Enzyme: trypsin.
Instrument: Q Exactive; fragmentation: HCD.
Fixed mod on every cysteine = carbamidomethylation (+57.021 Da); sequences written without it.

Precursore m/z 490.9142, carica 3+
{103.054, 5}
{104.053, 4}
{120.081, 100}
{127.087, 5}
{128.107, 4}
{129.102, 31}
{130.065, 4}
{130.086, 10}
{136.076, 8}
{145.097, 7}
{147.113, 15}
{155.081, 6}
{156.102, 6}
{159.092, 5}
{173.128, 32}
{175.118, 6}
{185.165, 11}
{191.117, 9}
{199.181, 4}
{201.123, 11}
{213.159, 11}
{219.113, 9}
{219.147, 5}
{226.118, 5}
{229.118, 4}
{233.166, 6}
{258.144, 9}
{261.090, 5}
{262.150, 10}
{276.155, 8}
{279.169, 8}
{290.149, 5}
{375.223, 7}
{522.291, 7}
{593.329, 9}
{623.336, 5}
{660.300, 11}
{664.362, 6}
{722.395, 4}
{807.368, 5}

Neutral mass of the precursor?
Computed: 1469.721 Da. Method: (m/z − 1.00728) × 3.

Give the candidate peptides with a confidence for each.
{"KAVMDDFAAFVEK": "99%"}

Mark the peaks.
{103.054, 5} [n/a]
{104.053, 4} [immonium M]
{120.081, 100} [immonium F]
{127.087, 5} [n/a]
{128.107, 4} [n/a]
{129.102, 31} [y1-18]
{130.065, 4} [n/a]
{130.086, 10} [y1-17]
{136.076, 8} [n/a]
{145.097, 7} [n/a]
{147.113, 15} [y1]
{155.081, 6} [n/a]
{156.102, 6} [n/a]
{159.092, 5} [n/a]
{173.128, 32} [n/a]
{175.118, 6} [n/a]
{185.165, 11} [n/a]
{191.117, 9} [internal FA-28]
{199.181, 4} [n/a]
{201.123, 11} [internal VE-28]
{213.159, 11} [n/a]
{219.113, 9} [internal FA]
{219.147, 5} [n/a]
{226.118, 5} [n/a]
{229.118, 4} [internal VE]
{233.166, 6} [n/a]
{258.144, 9} [y2-18]
{261.090, 5} [n/a]
{262.150, 10} [n/a]
{276.155, 8} [y2]
{279.169, 8} [n/a]
{290.149, 5} [internal FAA]
{375.223, 7} [y3]
{522.291, 7} [y4]
{593.329, 9} [y5]
{623.336, 5} [n/a]
{660.300, 11} [b6]
{664.362, 6} [y6]
{722.395, 4} [n/a]
{807.368, 5} [b7]

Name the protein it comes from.
Albumin (ALB, P02768, Homo sapiens), residues 569 to 581.

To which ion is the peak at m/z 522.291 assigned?
m/z: 522.291 | Ion: y4 | Description: the last 4 residues (FVEK), charge 1+

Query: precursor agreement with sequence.
Calc. m/z 490.9148, error -1.1 ppm.